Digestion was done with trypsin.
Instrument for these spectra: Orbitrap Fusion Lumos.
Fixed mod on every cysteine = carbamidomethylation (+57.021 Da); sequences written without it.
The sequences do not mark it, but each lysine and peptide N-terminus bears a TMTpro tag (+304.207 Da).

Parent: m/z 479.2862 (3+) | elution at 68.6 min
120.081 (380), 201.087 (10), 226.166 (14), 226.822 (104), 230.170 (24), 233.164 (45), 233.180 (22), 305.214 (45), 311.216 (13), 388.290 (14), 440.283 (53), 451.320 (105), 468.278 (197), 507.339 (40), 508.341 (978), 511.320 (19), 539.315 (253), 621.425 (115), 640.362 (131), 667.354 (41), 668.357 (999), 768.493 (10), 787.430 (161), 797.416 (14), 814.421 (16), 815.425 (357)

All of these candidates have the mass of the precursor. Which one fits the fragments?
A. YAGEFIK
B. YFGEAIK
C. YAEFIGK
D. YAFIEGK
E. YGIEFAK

C fits best. Number of matched b and y ions: 4 for A, 3 for B, 10 for C, 5 for D and 3 for E.

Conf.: near certain
Peak identities:
120.081 immonium F
201.087 int AE
226.166 y1++
305.214 cleaved tag
311.216 y3++
440.283 a1+
451.320 y1+
468.278 b1+
508.341 y2+
511.320 a2+
539.315 b2+
621.425 y3+
640.362 a3+
668.357 b3+
768.493 y4+
787.430 a4+
797.416 b4-H2O+
815.425 b4+